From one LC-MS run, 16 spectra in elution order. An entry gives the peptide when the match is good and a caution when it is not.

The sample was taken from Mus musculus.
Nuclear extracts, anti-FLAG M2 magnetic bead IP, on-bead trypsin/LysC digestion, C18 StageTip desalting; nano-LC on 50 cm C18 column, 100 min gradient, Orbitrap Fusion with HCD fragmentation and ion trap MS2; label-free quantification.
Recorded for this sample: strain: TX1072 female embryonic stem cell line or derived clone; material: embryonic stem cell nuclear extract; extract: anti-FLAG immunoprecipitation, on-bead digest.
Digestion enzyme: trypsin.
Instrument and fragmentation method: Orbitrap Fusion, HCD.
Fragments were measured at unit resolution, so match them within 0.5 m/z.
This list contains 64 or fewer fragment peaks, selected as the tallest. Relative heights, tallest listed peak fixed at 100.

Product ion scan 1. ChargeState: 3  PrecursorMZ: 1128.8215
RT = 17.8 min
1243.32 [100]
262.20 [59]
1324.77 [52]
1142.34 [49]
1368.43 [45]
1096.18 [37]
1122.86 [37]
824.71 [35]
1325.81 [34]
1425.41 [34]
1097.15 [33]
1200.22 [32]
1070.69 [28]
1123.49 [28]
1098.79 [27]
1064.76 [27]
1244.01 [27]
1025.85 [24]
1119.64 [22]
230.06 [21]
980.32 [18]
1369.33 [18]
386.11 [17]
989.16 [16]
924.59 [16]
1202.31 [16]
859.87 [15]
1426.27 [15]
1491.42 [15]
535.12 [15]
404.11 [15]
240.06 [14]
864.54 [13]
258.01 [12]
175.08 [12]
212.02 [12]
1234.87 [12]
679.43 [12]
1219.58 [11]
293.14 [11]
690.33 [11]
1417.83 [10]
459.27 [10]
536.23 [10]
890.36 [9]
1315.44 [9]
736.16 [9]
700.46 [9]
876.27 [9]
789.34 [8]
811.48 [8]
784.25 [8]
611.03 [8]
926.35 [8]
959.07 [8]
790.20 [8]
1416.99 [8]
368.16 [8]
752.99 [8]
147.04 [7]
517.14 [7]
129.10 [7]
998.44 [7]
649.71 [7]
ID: SSTQMNSYSDSGYQEAGSFHNSQTVNKADSR picked at isotope +1 (40%); alternatively SSTQMNSYSDSGYQ[Deamidated]EAGSFHNSQTVNKADSR (35%); alternatively SSTQMNSYSDSGYQEAGSFHN[Deamidated]SQTVNKADSR (5%); alternatively SSTQMNSYSDSGYQEAGSFHNSQ[Deamidated]TVNKADSR (5%)
Identified fragments (top candidate): a2 at 147.04, y1 or b2 at 175.08, b3-18 at 258.01, y2 at 262.20, b4-18 at 386.11, b4 at 404.11, b5-18 at 517.14, b5 at 535.12, y6 at 690.33, b7 at 736.16, y7 at 789.34, y15^2 at 824.71, y16^2 or b16-18^2 at 859.87, y8 at 890.36, y17^2 at 924.59, y20^2 at 1098.79, parent-18^3 at 1122.86, y21^2 at 1142.34, y11 at 1219.58, y23^2 at 1243.32, y24^2 at 1324.77, y25^2 at 1368.43, y26^2 at 1425.41

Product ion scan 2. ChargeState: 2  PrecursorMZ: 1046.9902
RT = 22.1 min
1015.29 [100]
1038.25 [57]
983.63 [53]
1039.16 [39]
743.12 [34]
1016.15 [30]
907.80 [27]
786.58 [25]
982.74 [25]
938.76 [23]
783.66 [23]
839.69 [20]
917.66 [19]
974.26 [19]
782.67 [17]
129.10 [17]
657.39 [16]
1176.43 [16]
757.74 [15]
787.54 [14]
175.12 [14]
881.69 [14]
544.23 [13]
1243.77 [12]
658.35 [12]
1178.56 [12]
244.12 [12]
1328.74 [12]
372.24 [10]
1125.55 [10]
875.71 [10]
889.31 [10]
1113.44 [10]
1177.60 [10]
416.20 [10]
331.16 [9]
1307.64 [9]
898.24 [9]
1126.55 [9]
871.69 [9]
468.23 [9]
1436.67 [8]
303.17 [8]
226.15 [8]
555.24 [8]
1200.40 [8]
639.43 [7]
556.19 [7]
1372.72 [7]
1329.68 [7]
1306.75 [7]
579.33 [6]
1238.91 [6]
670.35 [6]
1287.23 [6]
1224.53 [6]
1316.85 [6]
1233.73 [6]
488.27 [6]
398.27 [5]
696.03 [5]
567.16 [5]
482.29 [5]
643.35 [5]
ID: TAQDKIEEMEM[Oxidation]TN[Deamidated]SHLAK (45%); alternatively TAQDKIEEMEM[Oxidation]TNSHLAK picked at isotope +1 (40%)
The extra dalton could be deamidation or an isotope peak.
Identified fragments (top candidate): y1-18 at 129.10, y3 at 331.16, b4-18 at 398.27, b4 at 416.20, y4 at 468.23, b5 at 544.23, y5 at 555.24, b6-18 at 639.43, b6 at 657.39, y6 at 670.35, b7 at 786.58, b7 isotope at 787.54, y14^2 at 839.69, b8-17 at 898.24, parent-18^2 at 1038.25, y10 at 1178.56, y11 at 1307.64, y12 at 1436.67

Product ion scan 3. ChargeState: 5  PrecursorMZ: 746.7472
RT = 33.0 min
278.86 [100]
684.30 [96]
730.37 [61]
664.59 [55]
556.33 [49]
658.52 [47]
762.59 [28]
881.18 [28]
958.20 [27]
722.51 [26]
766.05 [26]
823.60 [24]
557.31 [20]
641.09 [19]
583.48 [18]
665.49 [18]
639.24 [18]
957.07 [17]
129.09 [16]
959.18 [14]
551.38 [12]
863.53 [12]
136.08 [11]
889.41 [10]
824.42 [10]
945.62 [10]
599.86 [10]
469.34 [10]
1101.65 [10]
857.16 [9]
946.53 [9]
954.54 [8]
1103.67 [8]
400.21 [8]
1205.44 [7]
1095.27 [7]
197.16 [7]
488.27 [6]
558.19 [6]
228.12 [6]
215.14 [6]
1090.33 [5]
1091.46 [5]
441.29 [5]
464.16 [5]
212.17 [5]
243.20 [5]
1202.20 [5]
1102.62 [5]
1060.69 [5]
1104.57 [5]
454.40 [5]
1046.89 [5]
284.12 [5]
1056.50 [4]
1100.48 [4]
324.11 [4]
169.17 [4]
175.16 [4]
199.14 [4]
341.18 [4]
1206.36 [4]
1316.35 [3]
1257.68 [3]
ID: KVQIPVSHPDPEPVSDNEDDSYDEEVHDPRAGR picked at isotope +1 (60%); alternatively KVQIPVSHPDPEPVSDN[Deamidated]EDDSYDEEVHDPRAGR (25%)
The extra dalton could be deamidation or an isotope peak.
Identified fragments (top candidate): imm Y at 136.08, y1 at 175.16, y2-17 at 215.14, b2 at 228.12, y5^2 at 278.86, y8^2 at 454.40, b4 at 469.34, b10^2 at 551.38, y5 at 556.33, y5 isotope at 557.31, y10^2 at 583.48, b11^2 at 599.86, y11^2 at 641.09, b12^2 at 664.59, y12^2 at 722.51, b14^2 at 762.59, y13^2 at 766.05, y14^2 at 823.60, b16^2 at 863.53, y15^2 at 881.18, b8 or y8-18 at 889.41, y16^2 at 945.62, b10 at 1101.65, b10 isotope at 1102.62, y19^2 at 1103.67

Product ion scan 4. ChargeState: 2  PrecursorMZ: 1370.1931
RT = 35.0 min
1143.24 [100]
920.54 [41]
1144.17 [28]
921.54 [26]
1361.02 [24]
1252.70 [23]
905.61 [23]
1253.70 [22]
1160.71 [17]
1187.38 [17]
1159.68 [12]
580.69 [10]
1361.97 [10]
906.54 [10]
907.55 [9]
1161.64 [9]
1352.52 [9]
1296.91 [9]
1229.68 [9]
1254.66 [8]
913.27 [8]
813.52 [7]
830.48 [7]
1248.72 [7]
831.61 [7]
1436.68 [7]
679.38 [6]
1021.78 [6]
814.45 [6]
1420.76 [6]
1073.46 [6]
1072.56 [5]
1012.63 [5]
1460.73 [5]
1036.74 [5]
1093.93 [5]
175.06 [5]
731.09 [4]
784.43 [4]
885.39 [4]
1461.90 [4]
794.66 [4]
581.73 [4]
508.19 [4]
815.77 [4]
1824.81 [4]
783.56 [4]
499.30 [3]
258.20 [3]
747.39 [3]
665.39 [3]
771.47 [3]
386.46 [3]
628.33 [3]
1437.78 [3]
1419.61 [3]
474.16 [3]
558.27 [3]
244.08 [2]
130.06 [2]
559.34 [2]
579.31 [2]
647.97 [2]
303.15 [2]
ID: HLDGIEHTKEDVVTEQIDFSAARK picked at isotope +1 (80%)
Identified fragments: y1-17 at 130.06, y2 at 303.15, a5 at 508.19, b6 at 665.39, y6 at 679.38, b7-18 at 784.43, y7 at 794.66, b8-18 at 885.39, b10 at 1160.71, b10 isotope at 1161.64, y21^2 at 1187.38, y11-17 at 1248.72, b23^2 at 1296.91, parent-18^2 at 1361.02

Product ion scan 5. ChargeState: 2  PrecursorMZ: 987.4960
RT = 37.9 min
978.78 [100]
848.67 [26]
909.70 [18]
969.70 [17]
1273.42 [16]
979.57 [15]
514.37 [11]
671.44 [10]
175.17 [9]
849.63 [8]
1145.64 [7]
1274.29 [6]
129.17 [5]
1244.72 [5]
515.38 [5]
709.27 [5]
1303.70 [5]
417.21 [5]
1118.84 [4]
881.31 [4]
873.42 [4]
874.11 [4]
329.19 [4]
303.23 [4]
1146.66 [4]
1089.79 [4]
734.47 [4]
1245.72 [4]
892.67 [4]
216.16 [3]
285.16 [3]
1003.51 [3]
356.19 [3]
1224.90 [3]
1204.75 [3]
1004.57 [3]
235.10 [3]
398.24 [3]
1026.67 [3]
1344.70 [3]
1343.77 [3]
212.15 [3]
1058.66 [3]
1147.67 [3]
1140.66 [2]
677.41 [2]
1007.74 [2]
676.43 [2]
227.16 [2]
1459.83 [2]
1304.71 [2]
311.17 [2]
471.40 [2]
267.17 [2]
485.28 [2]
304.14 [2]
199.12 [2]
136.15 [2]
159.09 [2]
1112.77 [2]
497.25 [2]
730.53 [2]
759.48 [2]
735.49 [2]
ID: GSAQSQ[Deamidated]AVVSSQNEALLGAR (35%); alternatively GSAQ[Deamidated]SQAVVSSQNEALLGAR (35%)
The doubt is over which residue is modified.
Identified fragments (top candidate): y1 at 175.17, b3 at 216.16, y3-18 at 285.16, y3 at 303.23, y4-18 at 398.24, b8 at 730.53, parent-18^2 at 978.78, b11 at 1003.51, y10 at 1058.66, y11 at 1145.64, y11 isotope at 1146.66, y12 at 1244.72, y13 at 1343.77, y13 isotope at 1344.70

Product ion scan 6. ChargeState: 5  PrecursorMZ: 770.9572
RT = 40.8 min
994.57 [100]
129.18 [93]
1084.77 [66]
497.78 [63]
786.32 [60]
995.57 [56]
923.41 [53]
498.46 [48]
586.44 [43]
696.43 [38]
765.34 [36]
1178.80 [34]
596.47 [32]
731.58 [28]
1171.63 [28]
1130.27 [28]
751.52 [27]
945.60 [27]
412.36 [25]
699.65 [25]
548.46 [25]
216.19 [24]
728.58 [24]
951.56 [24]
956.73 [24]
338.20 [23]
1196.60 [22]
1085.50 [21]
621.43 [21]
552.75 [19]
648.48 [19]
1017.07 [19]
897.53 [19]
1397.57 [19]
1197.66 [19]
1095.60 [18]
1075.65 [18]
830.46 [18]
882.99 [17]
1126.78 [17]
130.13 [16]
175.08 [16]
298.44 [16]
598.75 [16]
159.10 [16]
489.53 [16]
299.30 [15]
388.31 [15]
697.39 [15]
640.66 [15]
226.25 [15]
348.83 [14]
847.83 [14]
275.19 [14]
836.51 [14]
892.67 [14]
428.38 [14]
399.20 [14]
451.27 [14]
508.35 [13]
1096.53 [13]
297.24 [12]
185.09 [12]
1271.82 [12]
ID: AEHLGLSGADSDEDPAKSASGGDLN[Deamidated]GCVTTPNSPSLHSR (55%); alternatively AEHLGLSGADSDEDPAKSASGGDLNGCVTTPNSPSLHSR picked at isotope +1 (35%)
The extra dalton could be deamidation or an isotope peak.
Identified fragments (top candidate): y1 at 175.08, b4^2 at 226.25, b3 at 338.20, y6^2 at 348.83, y3 at 399.20, b4 at 451.27, y9^2 at 497.78, b5 at 508.35, y10^2 at 548.46, b6 at 621.43, y12^2 at 648.48, y6 at 696.43, y6 isotope at 697.39, y14^2 at 728.58, b8 at 765.34, y15^2 or y24^3 at 786.32, b9 at 836.51, y8 at 897.53, b10 at 951.56, y9 at 994.57, y9 isotope at 995.57, b23-18^2 at 1075.65, b23^2 at 1084.77, y10 at 1095.60, y10 isotope at 1096.53, y11 at 1196.60, y11 isotope at 1197.66, b14 at 1397.57

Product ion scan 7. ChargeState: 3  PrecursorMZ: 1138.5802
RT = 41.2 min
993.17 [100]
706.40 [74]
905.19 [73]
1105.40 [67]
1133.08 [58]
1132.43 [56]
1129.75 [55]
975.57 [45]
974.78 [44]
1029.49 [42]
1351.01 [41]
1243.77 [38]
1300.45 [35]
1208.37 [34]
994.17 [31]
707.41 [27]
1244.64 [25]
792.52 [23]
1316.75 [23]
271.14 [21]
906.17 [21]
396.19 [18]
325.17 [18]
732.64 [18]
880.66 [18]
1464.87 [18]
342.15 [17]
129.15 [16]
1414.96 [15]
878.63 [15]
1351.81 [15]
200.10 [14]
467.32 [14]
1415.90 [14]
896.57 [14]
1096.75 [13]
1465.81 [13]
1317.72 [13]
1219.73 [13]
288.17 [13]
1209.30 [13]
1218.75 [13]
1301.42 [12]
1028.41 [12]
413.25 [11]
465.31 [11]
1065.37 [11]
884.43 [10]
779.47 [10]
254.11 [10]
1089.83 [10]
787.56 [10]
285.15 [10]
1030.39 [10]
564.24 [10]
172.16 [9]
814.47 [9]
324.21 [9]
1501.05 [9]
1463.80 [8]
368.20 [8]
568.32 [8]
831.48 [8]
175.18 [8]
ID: QAAAAATQTIAASQNAAISNKNPSAQQQLVQSCK picked at isotope +1 (75%)
Identified fragments: y1-18 at 129.15, a2 at 172.16, b2 at 200.10, b3-17 at 254.11, b3 at 271.14, b4-18 at 324.21, b4-17 at 325.17, b4 at 342.15, b5-17 at 396.19, b5 at 413.25, y4 at 465.31, b6-17 or y8^2 at 467.32, y5 at 564.24, b7-17 at 568.32, b9 at 814.47, y16^2 at 880.66, y20^2 at 1065.37, y23^2 at 1208.37, y11 at 1219.73, y24^2 at 1243.77, y25^2 at 1300.45, y12 at 1316.75, y12 isotope at 1317.72, y26^2 at 1351.01, y27^2 at 1414.96, y29^2 at 1501.05

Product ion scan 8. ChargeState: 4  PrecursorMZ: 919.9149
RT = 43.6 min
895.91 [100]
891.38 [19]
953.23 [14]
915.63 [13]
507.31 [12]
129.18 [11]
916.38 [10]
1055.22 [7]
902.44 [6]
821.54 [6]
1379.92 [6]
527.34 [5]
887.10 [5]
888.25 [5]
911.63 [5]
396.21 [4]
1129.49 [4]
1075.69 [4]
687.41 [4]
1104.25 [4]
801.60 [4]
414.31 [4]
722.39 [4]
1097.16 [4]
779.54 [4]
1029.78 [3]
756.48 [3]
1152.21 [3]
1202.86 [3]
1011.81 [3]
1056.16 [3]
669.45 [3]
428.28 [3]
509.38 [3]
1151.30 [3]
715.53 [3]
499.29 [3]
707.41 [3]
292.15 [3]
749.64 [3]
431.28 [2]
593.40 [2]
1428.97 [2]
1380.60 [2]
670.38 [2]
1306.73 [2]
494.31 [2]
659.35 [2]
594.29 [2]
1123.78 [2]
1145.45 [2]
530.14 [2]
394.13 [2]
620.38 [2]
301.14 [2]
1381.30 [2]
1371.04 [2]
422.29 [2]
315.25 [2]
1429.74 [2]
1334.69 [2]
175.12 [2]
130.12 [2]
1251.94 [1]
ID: unknown

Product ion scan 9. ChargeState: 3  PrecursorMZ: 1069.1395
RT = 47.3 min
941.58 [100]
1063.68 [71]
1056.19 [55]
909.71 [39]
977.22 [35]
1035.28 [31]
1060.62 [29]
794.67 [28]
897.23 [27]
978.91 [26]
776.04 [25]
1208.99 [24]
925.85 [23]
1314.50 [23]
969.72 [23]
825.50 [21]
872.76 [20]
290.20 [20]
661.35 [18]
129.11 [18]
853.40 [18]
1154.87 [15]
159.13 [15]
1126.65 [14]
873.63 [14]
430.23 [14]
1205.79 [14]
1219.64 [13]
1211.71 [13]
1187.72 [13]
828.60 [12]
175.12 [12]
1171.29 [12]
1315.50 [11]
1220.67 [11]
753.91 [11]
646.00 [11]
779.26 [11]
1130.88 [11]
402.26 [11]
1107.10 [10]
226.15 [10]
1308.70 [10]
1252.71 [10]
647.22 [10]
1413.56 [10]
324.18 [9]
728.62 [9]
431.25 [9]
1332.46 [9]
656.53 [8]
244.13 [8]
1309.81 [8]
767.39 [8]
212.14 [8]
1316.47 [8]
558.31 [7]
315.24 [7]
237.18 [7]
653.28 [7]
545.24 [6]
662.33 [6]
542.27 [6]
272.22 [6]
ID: LADNQNKDQVTTLDVHVCDCEGT[Dehydrated]VNNCM[Oxidation]K (15%); alternatively LADNQNKDQVTTLDVHVCDCE[Dehydrated]GTVNNCM[Oxidation]K (15%); alternatively LADNQNKDQVTTLDVHVCD[Dehydrated]CEGTVNNCM[Oxidation]K (10%)
The doubt is over which residue is modified.
Identified fragments (top candidate): y1-18 at 129.11, a3 at 272.22, b5 at 542.27, y14^2 at 776.04, b14^2 at 779.26, y15^2 at 825.50, b15^2 at 828.60, b16^2 at 897.23, y26^3 at 969.72, b20^2 at 1107.10, b10 at 1126.65, y22^2 at 1211.71, y12 at 1314.50, y12 isotope at 1315.50, y24^2 at 1332.46, y13 at 1413.56

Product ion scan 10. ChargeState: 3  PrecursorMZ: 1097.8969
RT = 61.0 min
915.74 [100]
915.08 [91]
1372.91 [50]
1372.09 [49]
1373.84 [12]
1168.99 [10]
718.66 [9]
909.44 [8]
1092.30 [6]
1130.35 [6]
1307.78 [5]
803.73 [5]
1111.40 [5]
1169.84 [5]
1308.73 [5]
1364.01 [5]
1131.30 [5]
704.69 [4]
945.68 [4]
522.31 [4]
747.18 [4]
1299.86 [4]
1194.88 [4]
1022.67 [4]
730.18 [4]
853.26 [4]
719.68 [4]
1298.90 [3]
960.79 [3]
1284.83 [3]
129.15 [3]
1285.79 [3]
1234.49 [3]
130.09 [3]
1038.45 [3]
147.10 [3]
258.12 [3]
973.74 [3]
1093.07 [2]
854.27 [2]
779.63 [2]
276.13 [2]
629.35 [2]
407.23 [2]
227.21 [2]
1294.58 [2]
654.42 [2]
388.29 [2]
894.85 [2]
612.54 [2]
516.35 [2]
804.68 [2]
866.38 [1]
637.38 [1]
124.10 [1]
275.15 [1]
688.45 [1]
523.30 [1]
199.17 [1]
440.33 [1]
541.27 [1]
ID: LLFSNEAEKPTTNSYLMQHQESIIQLQK picked at isotope +1 (85%)
Molecular formula: C145H232N38O47S
Theoretical neutral mass: 3289.6653 Da
Residues the ladder does not order: F3-K9, P10-I23
Identified fragments: y1-18 at 129.15, y1 at 147.10, b2 at 227.21, y2-17 at 258.12, y2 at 275.15, y3 at 388.29, y4 at 516.35, y5 at 629.35, y19^2 at 1130.35

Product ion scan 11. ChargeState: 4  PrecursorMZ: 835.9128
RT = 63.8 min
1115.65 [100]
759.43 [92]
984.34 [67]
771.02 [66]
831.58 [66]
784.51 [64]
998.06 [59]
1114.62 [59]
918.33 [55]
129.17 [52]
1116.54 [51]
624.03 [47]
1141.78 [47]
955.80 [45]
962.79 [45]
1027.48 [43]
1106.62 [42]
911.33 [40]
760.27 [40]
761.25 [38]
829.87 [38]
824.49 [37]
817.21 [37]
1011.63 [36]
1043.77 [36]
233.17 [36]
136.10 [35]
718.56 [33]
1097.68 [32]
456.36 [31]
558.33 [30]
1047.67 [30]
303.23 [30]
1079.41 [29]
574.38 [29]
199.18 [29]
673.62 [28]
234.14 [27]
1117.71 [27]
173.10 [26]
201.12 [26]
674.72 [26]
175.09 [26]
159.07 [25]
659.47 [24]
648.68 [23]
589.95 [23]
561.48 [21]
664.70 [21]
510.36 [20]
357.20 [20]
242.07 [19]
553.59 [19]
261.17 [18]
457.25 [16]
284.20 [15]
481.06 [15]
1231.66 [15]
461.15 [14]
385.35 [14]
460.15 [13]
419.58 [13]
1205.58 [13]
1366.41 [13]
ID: FIEHLLHKEVVASEMVEELGMEENQDKR picked at isotope +1 (90%)
Molecular formula: C144H231N39O48S2
Theoretical neutral mass: 3338.6275 Da
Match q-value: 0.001
Residues the ladder does not order: F1-I2, H4-E9, S13-E14, M15-L19, G20-M21, E22-D26
Identified fragments: y1 at 175.09, a2 at 233.17, b2 at 261.17, y2 at 303.23, b9^2 at 574.38, b10^2 at 624.03, b17^3 or b11-18^2 at 664.70, b11^2 at 673.62, b14^2 at 817.21, y7 at 918.33, y16^2 at 962.79, y25^3 at 984.34, y17^2 at 998.06, y26^3 at 1027.48, y18^2 at 1047.67, y9 at 1106.62

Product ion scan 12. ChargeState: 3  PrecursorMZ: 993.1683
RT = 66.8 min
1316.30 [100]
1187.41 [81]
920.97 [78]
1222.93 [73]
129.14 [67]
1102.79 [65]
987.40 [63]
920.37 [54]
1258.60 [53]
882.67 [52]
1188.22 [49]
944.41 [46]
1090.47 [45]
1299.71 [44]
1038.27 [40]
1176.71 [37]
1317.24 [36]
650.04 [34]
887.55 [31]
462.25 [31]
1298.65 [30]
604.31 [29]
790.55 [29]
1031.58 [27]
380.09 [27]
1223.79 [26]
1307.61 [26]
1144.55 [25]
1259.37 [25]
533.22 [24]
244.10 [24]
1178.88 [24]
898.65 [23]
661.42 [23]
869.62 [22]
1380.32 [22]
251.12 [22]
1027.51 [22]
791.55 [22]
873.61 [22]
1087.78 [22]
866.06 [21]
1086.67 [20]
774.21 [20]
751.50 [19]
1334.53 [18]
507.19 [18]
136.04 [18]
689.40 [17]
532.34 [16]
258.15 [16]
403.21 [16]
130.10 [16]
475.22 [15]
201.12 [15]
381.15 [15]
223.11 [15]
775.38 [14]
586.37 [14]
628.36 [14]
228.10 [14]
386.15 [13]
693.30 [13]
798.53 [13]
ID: FAKDAAGLESQLQ[Deamidated]DTQELLQEETRQK (35%); alternatively FAKDAAGLESQ[Deamidated]LQDTQELLQEETRQK (35%); alternatively FAKDAAGLESQLQDTQ[Deamidated]ELLQEETRQK (15%)
The doubt is over which residue is modified.
Identified fragments (top candidate): y1-18 at 129.14, b2-18 at 201.12, b4 at 462.25, y4 at 532.34, b5 at 533.22, b6-18 at 586.37, b6 at 604.31, y5 or b7 at 661.42, y6 at 790.55, y25^3 at 944.41, parent-18^3 at 987.40, y8 at 1031.58, y17^2 at 1038.27, y18^2 at 1102.79, y9 at 1144.55, y20^2 at 1187.41, y21^2 at 1222.93, y22^2 at 1258.60, y23^2 at 1316.30, y24^2 at 1380.32

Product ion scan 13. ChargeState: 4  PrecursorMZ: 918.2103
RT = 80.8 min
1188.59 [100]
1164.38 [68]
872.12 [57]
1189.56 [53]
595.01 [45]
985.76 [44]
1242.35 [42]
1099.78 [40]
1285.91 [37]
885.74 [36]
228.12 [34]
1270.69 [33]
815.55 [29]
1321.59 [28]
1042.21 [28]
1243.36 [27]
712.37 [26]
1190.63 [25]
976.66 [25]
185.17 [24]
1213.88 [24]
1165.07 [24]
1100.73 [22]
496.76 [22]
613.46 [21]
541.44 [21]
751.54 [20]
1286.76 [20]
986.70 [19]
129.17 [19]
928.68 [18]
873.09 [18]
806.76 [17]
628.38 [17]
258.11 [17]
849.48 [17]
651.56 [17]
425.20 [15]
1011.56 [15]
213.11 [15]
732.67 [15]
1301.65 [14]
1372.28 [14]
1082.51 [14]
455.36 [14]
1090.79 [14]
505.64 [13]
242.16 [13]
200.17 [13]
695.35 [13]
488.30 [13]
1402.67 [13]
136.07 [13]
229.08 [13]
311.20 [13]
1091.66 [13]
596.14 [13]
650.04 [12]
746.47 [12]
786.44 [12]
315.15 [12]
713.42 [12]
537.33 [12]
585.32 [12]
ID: INSSPNVNTTASGVEDLN[Deamidated]IIQVTIPDDDNERLSK (30%); alternatively INSSPNVN[Deamidated]TTASGVEDLNIIQVTIPDDDNERLSK (20%); alternatively INSSPNVNTTASGVEDLNIIQVTIPDDDNERLSK picked at isotope +1 (15%); alternatively INSSPN[Deamidated]VNTTASGVEDLNIIQVTIPDDDNERLSK (5%)
Identified fragments (top candidate): y1-18 at 129.17, a2 at 200.17, b2 at 228.12, b3 at 315.15, y10^2 at 595.01, b6 at 613.46, y11^2 at 651.56, b7-17 at 695.35, b7 at 712.37, b7 isotope at 713.42, y6 at 746.47, y13^2 at 751.54, y14^2 at 815.55, y15^2 at 872.12, y16^2 at 928.68, y8 at 976.66, y17^2 at 985.76, b10-17 at 1011.56, b11-17 at 1082.51, b11 or y19^2 at 1099.78, y20^2 at 1164.38, y10 at 1188.59, y10 isotope at 1189.56, y23^2 at 1285.91, y11 at 1301.65, y24^2 at 1321.59, y25^2 at 1372.28, y12 at 1402.67

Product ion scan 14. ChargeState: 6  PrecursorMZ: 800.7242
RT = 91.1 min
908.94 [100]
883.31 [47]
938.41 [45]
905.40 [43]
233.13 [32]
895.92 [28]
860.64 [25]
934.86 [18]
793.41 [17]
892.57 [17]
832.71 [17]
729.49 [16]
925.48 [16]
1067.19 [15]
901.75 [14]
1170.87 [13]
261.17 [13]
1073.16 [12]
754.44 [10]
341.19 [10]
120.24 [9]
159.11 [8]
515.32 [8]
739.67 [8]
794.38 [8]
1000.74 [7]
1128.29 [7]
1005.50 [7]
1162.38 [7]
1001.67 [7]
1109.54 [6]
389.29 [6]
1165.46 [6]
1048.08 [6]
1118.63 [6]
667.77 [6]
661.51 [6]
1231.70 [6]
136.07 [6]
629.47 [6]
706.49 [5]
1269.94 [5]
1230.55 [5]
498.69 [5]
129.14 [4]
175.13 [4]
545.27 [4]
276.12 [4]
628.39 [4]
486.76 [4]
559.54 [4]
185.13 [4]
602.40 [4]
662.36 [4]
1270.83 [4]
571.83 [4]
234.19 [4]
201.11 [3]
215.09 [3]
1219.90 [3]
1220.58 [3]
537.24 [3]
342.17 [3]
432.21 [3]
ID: LFQLNREVDDLEQWIAEREVVAGSHELGQDYEHVTM[Oxidation]LQER picked at isotope +1 (45%); alternatively LFQLNREVDDLEQWIAEREVVAGSHELGQ[Deamidated]DYEHVTM[Oxidation]LQER (15%); alternatively LFQLN[Deamidated]REVDDLEQWIAEREVVAGSHELGQDYEHVTM[Oxidation]LQER (10%); alternatively LFQLNREVDDLEQ[Deamidated]WIAEREVVAGSHELGQDYEHVTM[Oxidation]LQER (10%)
Identified fragments (top candidate): imm F at 120.24, imm Y at 136.07, imm W at 159.11, y1 at 175.13, a2 at 233.13, b2 at 261.17, b3 at 389.29, y3 at 432.21, y8^2 at 515.32, y4 at 545.27, y10^2 at 661.51, b6-18 at 754.44, y6 at 793.41, y6 isotope at 794.38, y7 at 892.57, b7 at 901.75, b8 at 1000.74, y27^3 at 1067.19, y18^2 or b28-18^3 at 1073.16, b10 at 1230.55

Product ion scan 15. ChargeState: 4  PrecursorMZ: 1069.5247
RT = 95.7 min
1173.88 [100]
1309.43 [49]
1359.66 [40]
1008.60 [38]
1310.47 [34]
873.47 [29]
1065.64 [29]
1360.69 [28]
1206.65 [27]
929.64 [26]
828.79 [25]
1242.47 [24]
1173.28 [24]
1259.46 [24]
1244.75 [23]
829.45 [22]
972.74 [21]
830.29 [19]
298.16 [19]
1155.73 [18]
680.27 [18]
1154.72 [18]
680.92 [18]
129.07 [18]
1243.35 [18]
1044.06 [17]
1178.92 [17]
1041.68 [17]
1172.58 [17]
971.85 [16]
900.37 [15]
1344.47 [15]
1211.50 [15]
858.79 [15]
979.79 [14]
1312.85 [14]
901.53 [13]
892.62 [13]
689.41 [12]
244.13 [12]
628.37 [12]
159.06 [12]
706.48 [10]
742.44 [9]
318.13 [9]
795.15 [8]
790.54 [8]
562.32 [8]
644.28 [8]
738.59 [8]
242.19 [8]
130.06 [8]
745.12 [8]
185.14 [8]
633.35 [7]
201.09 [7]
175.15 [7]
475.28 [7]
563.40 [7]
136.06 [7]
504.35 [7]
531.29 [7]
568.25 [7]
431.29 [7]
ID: Q[Deamidated]EGDSEPSVTQIADVVTPLWTVPYTEQLEQKRLECER (25%); alternatively QEGDSEPSVTQ[Deamidated]IADVVTPLWTVPYTEQLEQKRLECER (20%); alternatively QEGDSEPSVTQIADVVTPLWTVPYTEQLEQKRLECER picked at isotope +1 (10%)
The extra dalton could be deamidation or an isotope peak.
Identified fragments (top candidate): imm Y at 136.06, imm W at 159.06, y1 at 175.15, b2-17 at 242.19, b3-18 at 298.16, b4 at 431.29, y8^2 at 531.29, y18^2 at 1154.72, y19^2 at 1211.50, y20^2 at 1259.46, y22^2 at 1359.66

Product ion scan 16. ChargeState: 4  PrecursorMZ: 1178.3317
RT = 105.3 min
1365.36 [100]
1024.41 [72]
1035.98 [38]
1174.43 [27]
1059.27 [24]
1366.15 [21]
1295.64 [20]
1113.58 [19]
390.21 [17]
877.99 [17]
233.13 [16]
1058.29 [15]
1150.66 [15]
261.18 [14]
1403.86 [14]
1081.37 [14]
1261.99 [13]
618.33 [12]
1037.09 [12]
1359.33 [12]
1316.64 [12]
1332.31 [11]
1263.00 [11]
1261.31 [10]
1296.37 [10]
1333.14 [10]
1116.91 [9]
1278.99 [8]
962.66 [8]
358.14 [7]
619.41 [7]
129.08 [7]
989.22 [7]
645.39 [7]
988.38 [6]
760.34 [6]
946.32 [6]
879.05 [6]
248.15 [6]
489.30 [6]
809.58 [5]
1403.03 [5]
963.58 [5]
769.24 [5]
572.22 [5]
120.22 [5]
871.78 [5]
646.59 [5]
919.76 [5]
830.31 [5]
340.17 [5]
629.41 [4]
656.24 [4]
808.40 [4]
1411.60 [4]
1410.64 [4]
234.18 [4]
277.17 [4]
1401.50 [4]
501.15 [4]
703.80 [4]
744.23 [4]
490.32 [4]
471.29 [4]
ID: LFELDPLTGEWHYKFSDTRPWDPLNDMIQFEKDGVIQTK picked at isotope +1 (65%); alternatively LFELDPLTGEWHYKFSDTRPWDPLNDMIQ[Deamidated]FEKDGVIQTK (10%); alternatively LFELDPLTGEWHYKFSDTRPWDPLN[Deamidated]DMIQFEKDGVIQTK (5%)
Identified fragments (top candidate): imm F at 120.22, y1-18 at 129.08, a2 at 233.13, y2 at 248.15, b2 at 261.18, b3 at 390.21, y4-18 at 471.29, y4 at 489.30, b5 at 618.33, y6 at 645.39, y7 at 760.34, y22^3 at 877.99, y31^3 at 1261.31, y22^2 at 1316.64, y33^3 at 1332.31